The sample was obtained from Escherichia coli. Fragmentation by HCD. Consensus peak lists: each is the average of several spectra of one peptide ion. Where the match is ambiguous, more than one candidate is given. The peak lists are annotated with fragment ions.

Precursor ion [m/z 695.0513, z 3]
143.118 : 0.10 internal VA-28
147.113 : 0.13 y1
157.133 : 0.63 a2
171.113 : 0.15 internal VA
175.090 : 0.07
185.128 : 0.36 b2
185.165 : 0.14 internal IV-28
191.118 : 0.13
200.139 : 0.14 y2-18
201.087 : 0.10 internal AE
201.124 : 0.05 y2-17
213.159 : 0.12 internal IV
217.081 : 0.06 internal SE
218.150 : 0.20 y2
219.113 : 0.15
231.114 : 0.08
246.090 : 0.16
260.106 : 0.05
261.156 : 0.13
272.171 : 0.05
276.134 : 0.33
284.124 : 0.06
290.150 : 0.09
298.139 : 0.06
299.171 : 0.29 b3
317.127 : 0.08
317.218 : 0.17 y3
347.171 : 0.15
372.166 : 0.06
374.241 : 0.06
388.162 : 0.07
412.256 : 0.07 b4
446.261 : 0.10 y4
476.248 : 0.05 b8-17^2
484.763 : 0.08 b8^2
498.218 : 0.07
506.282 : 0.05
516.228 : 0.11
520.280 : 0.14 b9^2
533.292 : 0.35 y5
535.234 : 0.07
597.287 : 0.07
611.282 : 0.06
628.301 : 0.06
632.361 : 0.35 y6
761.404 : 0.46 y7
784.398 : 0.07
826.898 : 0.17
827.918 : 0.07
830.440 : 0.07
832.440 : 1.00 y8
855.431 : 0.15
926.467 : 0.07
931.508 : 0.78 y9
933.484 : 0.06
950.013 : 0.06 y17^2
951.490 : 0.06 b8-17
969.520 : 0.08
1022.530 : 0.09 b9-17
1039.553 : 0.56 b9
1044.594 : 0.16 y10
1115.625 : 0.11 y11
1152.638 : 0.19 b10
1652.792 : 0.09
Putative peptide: ALNLQDK[+57.0215]QAIVAEVSEVAK
Certainty: 60%
Other candidates: ALNLQD[+57.0215]KQAIVAEVSEVAK, 40%
Localization is not certain.
Source protein: Large ribosomal subunit protein uL10 (rplJ, P0A7J3)
Residues: 2-20